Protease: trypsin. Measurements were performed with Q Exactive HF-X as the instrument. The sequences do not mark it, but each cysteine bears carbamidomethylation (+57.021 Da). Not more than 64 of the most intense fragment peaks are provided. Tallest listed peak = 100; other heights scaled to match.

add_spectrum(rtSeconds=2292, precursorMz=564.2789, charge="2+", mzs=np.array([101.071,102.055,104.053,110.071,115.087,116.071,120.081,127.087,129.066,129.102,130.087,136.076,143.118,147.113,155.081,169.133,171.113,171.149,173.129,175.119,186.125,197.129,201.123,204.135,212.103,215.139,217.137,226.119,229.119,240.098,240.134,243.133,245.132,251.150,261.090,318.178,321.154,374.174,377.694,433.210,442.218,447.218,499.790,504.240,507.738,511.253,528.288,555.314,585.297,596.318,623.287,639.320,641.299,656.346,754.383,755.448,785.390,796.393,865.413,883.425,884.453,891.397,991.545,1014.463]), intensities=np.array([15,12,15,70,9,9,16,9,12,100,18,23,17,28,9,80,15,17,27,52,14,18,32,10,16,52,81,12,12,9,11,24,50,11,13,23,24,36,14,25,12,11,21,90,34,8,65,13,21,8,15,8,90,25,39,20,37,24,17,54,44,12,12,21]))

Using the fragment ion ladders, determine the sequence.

Precursor: m/z 564.2789; charge: 2+; neutral mass: 1126.543 Da.

For the y series, read from the C-terminus and start from water plus a proton (19.018):
y1 147.113: +128.095 = K
y2 204.135: +57.022 = G
y(n) 318.178: +114.043 = maybe N, or G + G
y(n) 447.218: +129.040 = E
y(n) 504.240: +57.022 = G
y(n) 641.299: +137.059 = H
y(n) 754.383: +113.084 = L/I
y(n) 883.425: +129.042 = E
y(n) 1014.463: +131.038 = M
MH+ minus the last y ion: 113.09 = L/I

Stepping through the b ions from the N-terminus, beginning from a proton (1.007):
b2 245.132: +244.125 = possibly F + P, or L/I + M
b3 374.174: +129.042 = E

From these steps alone: LMELHGE[114.043]GK. I and L are not distinguished.

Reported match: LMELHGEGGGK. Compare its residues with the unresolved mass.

GG accounts for the 114.043 gap (calc. 114.043).
Total: 1126.544 Da calculated, 1126.543 Da from the precursor.

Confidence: 0.99
Explained peaks:
147.113: y1
204.135: y2
318.178: y4
447.218: y5
504.240: y6
641.299: y7
321.154: y7++
754.383: y8
377.694: y8++
883.425: y9
442.218: y9++
1014.463: y10
507.738: y10++
245.132: b2
374.174: b3
129.102: y1-H2O
130.087: y1-NH3
186.125: y2-H2O
623.287: y7-H2O
865.413: y9-H2O
433.210: y9-H2O++
217.137: a2
215.139: EL-CO internal
243.133: EL internal
251.150: LH internal
261.090: ME internal
102.055: imm. E
104.053: imm. M
110.071: imm. H